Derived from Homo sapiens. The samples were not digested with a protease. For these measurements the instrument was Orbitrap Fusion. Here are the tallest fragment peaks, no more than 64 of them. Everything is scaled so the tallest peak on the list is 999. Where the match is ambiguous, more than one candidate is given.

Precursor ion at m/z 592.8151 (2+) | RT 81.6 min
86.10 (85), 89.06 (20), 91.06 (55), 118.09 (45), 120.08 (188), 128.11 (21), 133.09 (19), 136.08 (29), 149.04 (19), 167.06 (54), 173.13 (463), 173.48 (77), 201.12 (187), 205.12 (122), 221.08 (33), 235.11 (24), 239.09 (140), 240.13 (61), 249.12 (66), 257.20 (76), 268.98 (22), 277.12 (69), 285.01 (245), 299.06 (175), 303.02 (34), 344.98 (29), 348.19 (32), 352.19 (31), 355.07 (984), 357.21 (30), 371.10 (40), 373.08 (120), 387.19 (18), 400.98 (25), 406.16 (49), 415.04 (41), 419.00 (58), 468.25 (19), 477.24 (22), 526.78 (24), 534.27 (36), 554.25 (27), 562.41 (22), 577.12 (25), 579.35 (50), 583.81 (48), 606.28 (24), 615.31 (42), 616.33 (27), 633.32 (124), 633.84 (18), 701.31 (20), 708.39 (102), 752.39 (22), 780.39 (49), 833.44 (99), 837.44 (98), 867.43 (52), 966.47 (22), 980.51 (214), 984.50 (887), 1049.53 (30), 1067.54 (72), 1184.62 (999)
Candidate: SIFEEKVFSV
Match probability: 99%
Elemental formula: C56H85N11O17
Monoisotopic mass: 1183.6125 Da
Explained intensity: 59%
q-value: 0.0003
Source protein: RWD domain-containing protein 2B (RWDD2B, P57060)
Location: 275-284
Protein's organism: Homo sapiens
Precursor neutral mass: 1183.616 Da
Assigned peaks: 86.10 [immonium L/I]; 118.09 [y1]; 120.08 [immonium F]; 173.13 [a2]; 201.12 [b2]; 205.12 [y2]; 235.11 [internal FS]; 249.12 [internal FE-CO]; 277.12 [internal FE]; 348.19 [b3]; 352.19 [y3]; 357.21 [internal EKV]; 387.19 [internal EEK]; 406.16 [internal FEE]; 477.24 [b4]; 534.27 [b9²⁺]; 579.35 [y5]; 583.81 [prec-H2O²⁺]; 606.28 [b5]; 708.39 [y6]; 833.44 [b7]; 837.44 [y7]; 980.51 [b8]; 984.50 [y8]; 1049.53 [b9-H2O]; 1067.54 [b9]; 1184.62 [prec]